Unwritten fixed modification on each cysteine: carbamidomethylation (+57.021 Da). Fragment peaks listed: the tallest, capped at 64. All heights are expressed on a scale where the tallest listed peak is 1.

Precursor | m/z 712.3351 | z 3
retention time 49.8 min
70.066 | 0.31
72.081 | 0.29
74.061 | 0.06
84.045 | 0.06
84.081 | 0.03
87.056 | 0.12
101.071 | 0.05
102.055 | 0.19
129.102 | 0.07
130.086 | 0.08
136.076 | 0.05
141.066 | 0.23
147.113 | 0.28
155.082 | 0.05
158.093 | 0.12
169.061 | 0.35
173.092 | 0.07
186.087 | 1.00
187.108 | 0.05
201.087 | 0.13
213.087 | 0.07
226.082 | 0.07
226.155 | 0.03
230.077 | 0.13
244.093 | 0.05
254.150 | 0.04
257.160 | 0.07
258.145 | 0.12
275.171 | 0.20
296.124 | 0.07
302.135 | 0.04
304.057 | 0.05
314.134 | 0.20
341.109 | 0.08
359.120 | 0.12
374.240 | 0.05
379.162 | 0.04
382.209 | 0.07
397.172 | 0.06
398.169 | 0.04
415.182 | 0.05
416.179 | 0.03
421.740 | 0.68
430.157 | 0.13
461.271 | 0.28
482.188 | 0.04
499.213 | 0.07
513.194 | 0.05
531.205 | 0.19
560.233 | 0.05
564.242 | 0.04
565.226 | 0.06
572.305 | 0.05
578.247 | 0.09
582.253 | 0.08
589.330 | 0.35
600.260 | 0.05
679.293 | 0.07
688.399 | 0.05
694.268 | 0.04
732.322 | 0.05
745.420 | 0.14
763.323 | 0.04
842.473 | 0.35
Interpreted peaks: 147.113 y1, 74.061 y1^2, 275.171 y2, 374.240 y3, 461.271 y4, 589.330 y5, 688.399 y6, 745.420 y7, 842.473 y8, 421.740 y8^2, 186.087 b2, 398.169 b4, 499.213 b5, 600.260 b6, 763.323 b7, 129.102 y1-H2O, 130.086 y1-NH3, 257.160 y2-H2O, 258.145 y2-NH3, 572.305 y5-NH3, 169.061 b2-NH3, 482.188 b5-NH3, 582.253 b6-H2O, 158.093 a2, 155.082 internal PG, 173.092 internal TA, 187.108 internal SV, 201.087 internal AE, 213.087 internal PD, 226.082 internal EN-H2O, 230.077 internal ND, 244.093 internal EN, 254.150 internal PGV, 296.124 internal PDT-H2O, 302.135 internal TAE, 314.134 internal PDT, 341.109 internal END-H2O, 359.120 internal END, 382.209 internal PGVQ, 415.182 internal PDTT, 416.179 internal TAEN, 430.157 internal AEND, 578.247 internal PDTTY, 679.293 internal PDTTYT, 70.066 Imm-P, 72.081 Imm-V, 84.045 Imm-E-H2O, 84.081 Imm-K-NH3, 87.056 Imm-N, 101.071 Imm-Q, 102.055 Imm-E, 136.076 Imm-Y
What it could be:
  ANPDTTYTAENDPGVQSVQK	0.99
Modified residues: none; Chemical formula: C89H139N25O36; Theoretical neutral mass: 2133.9815 Da; Error: +0.9 ppm; Cleavages seen: 13 of 19; Neutral mass: 2133.983 Da; Order taken from the database: A1-N2, P3-D4, T8-D12

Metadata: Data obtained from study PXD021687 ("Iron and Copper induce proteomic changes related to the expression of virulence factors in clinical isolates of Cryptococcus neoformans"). Sample source (organism): Cryptococcus neoformans VNI. Experimental condition: strain: clinical isolate 2807 (VNI); material: cytoplasmic protein extract of yeast cells; medium: minimal medium. Protein digestion was performed with trypsin. The mass spectrometer was Q Exactive HF.